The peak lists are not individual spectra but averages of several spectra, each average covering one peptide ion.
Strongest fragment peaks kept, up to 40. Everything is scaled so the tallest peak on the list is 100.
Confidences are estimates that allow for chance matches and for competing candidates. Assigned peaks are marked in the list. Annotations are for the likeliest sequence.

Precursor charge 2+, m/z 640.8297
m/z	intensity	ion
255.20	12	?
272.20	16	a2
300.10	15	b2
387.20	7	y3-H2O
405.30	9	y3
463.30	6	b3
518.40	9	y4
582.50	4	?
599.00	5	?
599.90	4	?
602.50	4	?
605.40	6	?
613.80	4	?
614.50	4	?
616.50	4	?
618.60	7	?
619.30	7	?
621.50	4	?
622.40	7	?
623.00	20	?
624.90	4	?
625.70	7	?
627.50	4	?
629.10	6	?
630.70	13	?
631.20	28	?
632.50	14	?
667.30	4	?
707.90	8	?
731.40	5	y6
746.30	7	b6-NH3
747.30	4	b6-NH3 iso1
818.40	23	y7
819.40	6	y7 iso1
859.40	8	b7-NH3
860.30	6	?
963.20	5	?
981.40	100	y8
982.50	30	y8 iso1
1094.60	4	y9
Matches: {"WLYSNVLEEK": 0.99}
Calculated mass: 1279.6449 Da
Matched intensity: 57%
Cleavages seen: 6 of 9
Protein: Large ribosomal subunit protein bL28m (mrpl24, O60091)
Location: 63-72
Taxon: Schizosaccharomyces pombe
Residues the ladder does not order: N5-V6, E8-K10

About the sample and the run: Sample species: Schizosaccharomyces pombe. Fragmentation by CID. Expect fragment mass errors of up to 0.5 m/z.